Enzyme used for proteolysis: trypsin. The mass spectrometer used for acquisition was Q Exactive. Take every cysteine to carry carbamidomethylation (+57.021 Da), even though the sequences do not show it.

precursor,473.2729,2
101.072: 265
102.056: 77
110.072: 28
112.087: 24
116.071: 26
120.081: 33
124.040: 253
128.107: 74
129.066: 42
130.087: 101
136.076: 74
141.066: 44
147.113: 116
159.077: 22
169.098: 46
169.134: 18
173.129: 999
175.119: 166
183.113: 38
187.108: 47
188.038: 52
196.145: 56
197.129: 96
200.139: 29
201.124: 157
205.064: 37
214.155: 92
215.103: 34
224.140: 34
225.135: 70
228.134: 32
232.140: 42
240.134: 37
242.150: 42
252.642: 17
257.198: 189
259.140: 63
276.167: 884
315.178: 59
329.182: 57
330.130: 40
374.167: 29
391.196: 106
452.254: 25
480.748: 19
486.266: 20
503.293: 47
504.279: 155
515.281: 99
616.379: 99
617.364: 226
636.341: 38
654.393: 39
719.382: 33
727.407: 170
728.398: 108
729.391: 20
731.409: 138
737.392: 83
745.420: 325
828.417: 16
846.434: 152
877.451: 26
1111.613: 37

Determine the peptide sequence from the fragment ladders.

The neutral mass is 944.531 Da for the 2+ precursor at m/z 473.2729.

y ladder, read from the C-terminal end, beginning with water plus a proton (19.018):
y1 175.119: +156.101 = R
y2 276.167: +101.048 = T
y3 391.196: +115.029 = D
y4 504.279: +113.083 = L/I
y5 617.364: +113.085 = L/I
y6 745.420: +128.056 = Q
What is left from the last y ion to MH+: 200.12 = a gap that fits L/I + S, or T + V (order open)

b ions read from the N-terminal end; the starting point is a proton (1.007):
b2 201.124: +200.117 = a gap that fits L/I + S, or T + V (order open)
b3 329.182: +128.058 = Q

These singly charged ions give only part of the sequence: <gap 200.117>QLLDTR. I and L are not distinguished.

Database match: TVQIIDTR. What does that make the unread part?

- TV: calculated 200.116, observed 200.117
Its calculated mass is 944.529 Da, and the precursor gives 944.531.

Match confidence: 99%
Annotated peaks:
  175.119 y1
  276.167 y2
  391.196 y3
  504.279 y4
  252.642 y4++
  617.364 y5
  745.420 y6
  201.124 b2
  329.182 b3
  259.140 y2-NH3
  374.167 y3-NH3
  486.266 y4-H2O
  727.407 y6-H2O
  728.398 y6-NH3
  183.113 b2-H2O
  173.129 a2
  200.139 internal-VQ-CO
  214.155 internal-QI-CO
  228.134 internal-VQ
  242.150 internal-QI
  101.072 Imm-Q
  112.087 Imm-R-NH3
Looks chimeric with: VDDLNTLR (2+, m/z 473.26): b2 215.103, b3 330.130, y4 503.293, y5 616.379, y6 731.409, y7 846.434